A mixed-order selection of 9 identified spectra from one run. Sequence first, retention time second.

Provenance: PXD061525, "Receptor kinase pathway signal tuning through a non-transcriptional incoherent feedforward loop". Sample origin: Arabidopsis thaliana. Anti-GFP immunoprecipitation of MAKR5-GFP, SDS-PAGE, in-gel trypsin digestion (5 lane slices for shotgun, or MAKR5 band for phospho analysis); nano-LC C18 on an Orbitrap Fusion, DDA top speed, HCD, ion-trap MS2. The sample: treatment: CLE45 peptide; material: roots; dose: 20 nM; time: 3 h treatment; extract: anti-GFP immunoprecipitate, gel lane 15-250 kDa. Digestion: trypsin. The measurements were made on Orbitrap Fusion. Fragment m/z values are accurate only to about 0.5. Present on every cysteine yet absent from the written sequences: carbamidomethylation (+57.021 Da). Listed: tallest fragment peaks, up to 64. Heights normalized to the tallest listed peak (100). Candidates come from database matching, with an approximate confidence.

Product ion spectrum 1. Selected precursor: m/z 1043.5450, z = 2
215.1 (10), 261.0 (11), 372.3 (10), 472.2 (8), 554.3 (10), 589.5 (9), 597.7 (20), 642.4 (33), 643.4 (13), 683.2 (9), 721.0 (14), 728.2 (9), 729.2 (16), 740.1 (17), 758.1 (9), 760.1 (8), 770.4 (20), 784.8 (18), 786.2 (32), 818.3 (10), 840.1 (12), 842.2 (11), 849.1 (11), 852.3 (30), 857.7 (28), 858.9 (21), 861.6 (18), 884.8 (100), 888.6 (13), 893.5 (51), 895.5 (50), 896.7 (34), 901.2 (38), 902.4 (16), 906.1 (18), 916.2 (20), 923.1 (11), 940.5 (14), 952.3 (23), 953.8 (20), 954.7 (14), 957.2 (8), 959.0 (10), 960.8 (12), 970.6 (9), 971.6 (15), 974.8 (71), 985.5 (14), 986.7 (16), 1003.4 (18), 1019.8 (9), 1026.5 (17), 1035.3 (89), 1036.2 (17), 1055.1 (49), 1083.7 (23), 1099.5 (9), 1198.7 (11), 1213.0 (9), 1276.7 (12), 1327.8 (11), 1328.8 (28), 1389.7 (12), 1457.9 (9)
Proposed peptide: EIEMQKEDLLSKPEQIR (confidence 0.99)
Labelled peaks:
m/z 642.4: y5
m/z 770.4: y6
m/z 970.6: y8
m/z 1083.7: y9
m/z 1198.7: y10
m/z 1327.8: y11
m/z 372.3: b3
m/z 888.6: b7
m/z 1003.4: b8
m/z 985.5: b8-18
m/z 1099.5: b9-17
m/z 215.1: a2
m/z 643.4: y5+i
RT (min): 38.4

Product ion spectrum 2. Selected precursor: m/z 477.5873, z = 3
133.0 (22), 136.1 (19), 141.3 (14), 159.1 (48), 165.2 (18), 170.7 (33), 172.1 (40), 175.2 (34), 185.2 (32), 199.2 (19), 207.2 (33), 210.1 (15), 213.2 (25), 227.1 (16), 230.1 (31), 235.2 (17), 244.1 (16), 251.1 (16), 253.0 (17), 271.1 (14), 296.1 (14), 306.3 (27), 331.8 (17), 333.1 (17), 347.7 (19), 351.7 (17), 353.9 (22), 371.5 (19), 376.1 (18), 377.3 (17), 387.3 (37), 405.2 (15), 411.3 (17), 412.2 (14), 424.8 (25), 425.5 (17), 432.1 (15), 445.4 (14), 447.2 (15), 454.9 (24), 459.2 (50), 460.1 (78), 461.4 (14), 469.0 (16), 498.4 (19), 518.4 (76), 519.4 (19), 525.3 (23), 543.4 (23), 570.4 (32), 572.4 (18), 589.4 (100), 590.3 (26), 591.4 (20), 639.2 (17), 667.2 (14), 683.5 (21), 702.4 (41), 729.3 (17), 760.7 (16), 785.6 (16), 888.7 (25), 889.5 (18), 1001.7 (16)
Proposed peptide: GENELWLAMVLR (confidence 0.99)
Labelled peaks:
m/z 175.2: y1
m/z 387.3: y3
m/z 518.4: y4
m/z 589.4: y5
m/z 702.4: y6
m/z 351.7: y6(2+)
m/z 888.7: y7
m/z 1001.7: y8
m/z 543.4: b5
m/z 729.3: b6
m/z 525.3: b5-18
m/z 572.4: b10(2+) or y5-17
m/z 159.1: immonium W
m/z 519.4: y4+i
m/z 590.3: y5+i
RT (min): 53.0

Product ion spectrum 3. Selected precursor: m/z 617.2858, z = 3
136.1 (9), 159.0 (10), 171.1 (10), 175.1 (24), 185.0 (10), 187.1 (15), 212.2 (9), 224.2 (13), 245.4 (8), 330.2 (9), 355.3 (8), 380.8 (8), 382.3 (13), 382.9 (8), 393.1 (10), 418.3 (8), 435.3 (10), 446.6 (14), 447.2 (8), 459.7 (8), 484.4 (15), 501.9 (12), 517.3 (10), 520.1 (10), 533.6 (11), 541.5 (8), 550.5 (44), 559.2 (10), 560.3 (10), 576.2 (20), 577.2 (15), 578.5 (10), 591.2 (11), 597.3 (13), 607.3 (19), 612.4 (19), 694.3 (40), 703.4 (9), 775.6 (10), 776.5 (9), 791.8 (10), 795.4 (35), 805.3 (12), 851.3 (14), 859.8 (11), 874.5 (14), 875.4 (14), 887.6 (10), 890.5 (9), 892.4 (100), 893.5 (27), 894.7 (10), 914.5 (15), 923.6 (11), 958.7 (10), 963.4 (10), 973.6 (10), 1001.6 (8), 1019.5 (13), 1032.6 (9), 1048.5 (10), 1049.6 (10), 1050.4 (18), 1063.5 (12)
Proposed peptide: QTTEVSGPSAPTSSETDR (confidence 0.99)
Labelled peaks:
m/z 175.1: y1
m/z 520.1: y4
m/z 607.3: y5
m/z 694.3: y6
m/z 795.4: y7
m/z 892.4: y8
m/z 963.4: y9
m/z 1050.4: y10
m/z 559.2: b5
m/z 703.4: b7
m/z 887.6: b9
m/z 212.2: b2-18
m/z 893.5: y8+i
RT (min): 28.5

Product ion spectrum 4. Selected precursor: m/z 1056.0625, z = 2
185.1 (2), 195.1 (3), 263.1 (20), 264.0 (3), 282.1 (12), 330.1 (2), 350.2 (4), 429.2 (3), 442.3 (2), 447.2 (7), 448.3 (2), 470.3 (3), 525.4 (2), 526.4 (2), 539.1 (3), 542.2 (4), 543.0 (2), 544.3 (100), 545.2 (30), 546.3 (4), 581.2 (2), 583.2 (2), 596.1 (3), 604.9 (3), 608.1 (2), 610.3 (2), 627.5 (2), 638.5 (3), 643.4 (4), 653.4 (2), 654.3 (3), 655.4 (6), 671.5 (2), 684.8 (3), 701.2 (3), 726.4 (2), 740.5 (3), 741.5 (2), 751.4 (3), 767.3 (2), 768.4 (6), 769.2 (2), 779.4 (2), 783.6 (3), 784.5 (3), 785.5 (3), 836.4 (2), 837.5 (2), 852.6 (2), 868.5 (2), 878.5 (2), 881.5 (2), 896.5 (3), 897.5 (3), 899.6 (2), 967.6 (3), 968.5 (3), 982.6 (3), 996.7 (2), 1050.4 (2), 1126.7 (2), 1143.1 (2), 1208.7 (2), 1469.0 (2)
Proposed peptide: LIGWGQIQAGTTIEVPPSPF (confidence 0.99)
Labelled peaks:
m/z 263.1: y2
m/z 350.2: y3
m/z 447.2: y4
m/z 544.3: y5
m/z 643.4: y6
m/z 470.3: b4
m/z 655.4: b6
m/z 768.4: b7
m/z 896.5: b8
m/z 967.6: b9
m/z 429.2: y4-18
m/z 526.4: y5-18
m/z 638.5: b6-17
m/z 751.4: b7-17
m/z 878.5: b8-18
m/z 1208.7: b12-18
m/z 740.5: a7
m/z 448.3: y4+i
m/z 545.2: y5+i
m/z 769.2: b7+i
RT (min): 53.3

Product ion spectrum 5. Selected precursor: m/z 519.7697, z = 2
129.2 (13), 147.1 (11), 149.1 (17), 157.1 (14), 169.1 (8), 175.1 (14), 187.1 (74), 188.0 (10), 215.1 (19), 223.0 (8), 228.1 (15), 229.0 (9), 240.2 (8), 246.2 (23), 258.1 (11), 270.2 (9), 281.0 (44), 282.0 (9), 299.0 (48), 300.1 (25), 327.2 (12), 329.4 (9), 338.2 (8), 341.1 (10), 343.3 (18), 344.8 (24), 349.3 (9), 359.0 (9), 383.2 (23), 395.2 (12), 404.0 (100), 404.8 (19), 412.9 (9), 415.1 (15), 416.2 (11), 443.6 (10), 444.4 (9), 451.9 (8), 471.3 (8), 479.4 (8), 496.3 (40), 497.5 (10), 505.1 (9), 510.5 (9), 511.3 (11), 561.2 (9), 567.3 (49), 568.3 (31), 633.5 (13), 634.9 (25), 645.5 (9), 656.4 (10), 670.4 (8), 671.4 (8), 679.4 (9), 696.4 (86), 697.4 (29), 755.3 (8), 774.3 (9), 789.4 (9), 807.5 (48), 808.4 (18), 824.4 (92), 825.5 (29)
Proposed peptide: DVQEALHAR (confidence 0.99)
Labelled peaks:
m/z 175.1: y1
m/z 246.2: y2
m/z 383.2: y3
m/z 496.3: y4
m/z 567.3: y5
m/z 696.4: y6
m/z 824.4: y7
m/z 412.9: y7(2+)
m/z 215.1: b2
m/z 343.3: b3
m/z 656.4: b6
m/z 157.1: y1-18
m/z 679.4: y6-17
m/z 807.5: y7-17
m/z 187.1: a2
m/z 497.5: y4+i
m/z 697.4: y6+i
m/z 808.4: y7-17+i
m/z 825.5: y7+i
RT (min): 30.4

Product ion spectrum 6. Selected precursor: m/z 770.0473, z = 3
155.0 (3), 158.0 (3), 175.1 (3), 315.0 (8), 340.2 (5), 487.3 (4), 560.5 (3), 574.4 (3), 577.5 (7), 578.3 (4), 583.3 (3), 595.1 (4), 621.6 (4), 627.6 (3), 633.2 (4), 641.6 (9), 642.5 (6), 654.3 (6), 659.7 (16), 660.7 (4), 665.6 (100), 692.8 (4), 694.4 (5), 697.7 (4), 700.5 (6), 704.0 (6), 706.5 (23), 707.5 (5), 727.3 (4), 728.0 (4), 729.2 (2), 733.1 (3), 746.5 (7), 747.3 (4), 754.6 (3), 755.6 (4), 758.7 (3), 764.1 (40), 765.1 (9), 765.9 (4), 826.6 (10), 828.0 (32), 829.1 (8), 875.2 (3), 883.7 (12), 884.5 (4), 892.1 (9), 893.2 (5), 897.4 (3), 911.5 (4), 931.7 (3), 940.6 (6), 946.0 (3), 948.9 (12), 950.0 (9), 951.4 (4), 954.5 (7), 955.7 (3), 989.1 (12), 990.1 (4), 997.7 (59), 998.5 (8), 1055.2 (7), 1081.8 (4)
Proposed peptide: AGADPNQKDEEGNRPLEVAAAR (confidence 0.99)
Labelled peaks:
m/z 175.1: y1
m/z 487.3: y5
m/z 826.6: y8
m/z 577.5: y11(2+)
m/z 706.5: y13(2+)
m/z 828.0: y15(2+)
m/z 892.1: y16(2+)
m/z 948.9: y17(2+)
m/z 997.7: y18(2+)
m/z 665.6: y18(3+)
m/z 1055.2: y19(2+)
m/z 315.0: b4
m/z 654.3: b7
m/z 897.4: b9
m/z 911.5: b17(2+)
m/z 659.7: y18-18(3+) or y18-17(3+)
RT (min): 29.7

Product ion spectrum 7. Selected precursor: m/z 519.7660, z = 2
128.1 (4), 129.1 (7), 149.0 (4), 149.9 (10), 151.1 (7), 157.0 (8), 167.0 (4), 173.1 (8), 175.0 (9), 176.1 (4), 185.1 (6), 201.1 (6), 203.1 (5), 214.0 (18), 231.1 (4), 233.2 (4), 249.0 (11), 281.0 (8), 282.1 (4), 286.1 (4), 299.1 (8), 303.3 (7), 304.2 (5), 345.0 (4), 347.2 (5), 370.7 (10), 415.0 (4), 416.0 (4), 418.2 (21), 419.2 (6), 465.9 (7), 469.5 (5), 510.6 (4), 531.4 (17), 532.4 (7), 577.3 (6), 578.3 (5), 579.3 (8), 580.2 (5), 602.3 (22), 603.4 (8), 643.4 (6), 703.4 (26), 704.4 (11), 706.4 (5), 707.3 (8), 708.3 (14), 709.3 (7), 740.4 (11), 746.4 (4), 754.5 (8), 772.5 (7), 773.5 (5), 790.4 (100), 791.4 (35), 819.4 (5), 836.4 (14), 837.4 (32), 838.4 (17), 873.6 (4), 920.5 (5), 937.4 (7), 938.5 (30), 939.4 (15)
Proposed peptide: TM[Oxidation]STALAATR (confidence 0.99)
Labelled peaks:
m/z 175.0: y1
m/z 347.2: y3
m/z 418.2: y4
m/z 531.4: y5
m/z 602.3: y6
m/z 703.4: y7
m/z 790.4: y8
m/z 937.4: y9
m/z 249.0: b2
m/z 157.0: y1-18
m/z 920.5: y9-17
m/z 231.1: b2-18
m/z 836.4: a9
m/z 532.4: y5+i
m/z 603.4: y6+i
m/z 704.4: y7+i
m/z 791.4: y8+i
RT (min): 28.3

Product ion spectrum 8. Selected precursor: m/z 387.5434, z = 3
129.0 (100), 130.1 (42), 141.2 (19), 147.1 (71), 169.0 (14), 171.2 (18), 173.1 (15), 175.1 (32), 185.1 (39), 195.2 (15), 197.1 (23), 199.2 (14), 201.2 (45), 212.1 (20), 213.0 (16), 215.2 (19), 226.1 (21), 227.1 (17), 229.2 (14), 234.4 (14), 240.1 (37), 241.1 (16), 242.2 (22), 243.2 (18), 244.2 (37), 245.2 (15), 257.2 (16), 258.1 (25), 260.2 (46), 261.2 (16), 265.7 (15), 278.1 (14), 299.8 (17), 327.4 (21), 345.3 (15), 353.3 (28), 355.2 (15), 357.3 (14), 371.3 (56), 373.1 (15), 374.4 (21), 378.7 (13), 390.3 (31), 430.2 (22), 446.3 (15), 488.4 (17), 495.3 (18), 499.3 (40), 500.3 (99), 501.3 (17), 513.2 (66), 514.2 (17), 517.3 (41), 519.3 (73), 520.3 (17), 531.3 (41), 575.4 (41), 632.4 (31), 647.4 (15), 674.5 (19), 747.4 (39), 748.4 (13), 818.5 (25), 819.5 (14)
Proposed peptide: KDEGTIQELK (confidence 0.99)
Labelled peaks:
m/z 147.1: y1
m/z 260.2: y2
m/z 195.2: y3(2+)
m/z 517.3: y4
m/z 244.2: b2
m/z 373.1: b3
m/z 430.2: b4
m/z 531.3: b5
m/z 129.0: y1-18
m/z 242.2: y2-18
m/z 226.1: b2-18
m/z 345.3: a3
RT (min): 29.1

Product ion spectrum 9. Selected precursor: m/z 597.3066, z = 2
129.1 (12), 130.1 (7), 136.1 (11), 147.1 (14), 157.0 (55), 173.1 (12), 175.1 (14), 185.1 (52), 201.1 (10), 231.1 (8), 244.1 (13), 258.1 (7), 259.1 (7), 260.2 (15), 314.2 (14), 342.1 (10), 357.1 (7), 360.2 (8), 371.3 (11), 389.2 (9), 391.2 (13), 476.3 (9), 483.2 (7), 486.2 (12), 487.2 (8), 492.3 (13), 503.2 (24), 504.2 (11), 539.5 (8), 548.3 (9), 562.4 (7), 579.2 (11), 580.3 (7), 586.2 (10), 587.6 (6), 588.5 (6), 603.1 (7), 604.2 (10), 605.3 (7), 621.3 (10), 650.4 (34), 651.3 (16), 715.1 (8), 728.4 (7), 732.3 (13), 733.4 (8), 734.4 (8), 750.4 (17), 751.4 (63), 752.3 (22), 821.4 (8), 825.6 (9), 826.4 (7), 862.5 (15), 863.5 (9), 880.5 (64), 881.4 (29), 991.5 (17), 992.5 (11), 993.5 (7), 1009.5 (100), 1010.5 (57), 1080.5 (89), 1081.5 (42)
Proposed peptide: LAEETFNEIK (confidence 0.99)
Labelled peaks:
m/z 147.1: y1
m/z 260.2: y2
m/z 389.2: y3
m/z 503.2: y4
m/z 650.4: y5
m/z 751.4: y6
m/z 880.5: y7
m/z 1009.5: y8
m/z 1080.5: y9
m/z 185.1: b2
m/z 314.2: b3
m/z 129.1: y1-18
m/z 486.2: y4-17
m/z 991.5: y8-18
m/z 157.0: a2
m/z 651.3: y5+i
m/z 752.3: y6+i
m/z 881.4: y7+i
m/z 1010.5: y8+i
m/z 1081.5: y9+i
RT (min): 37.5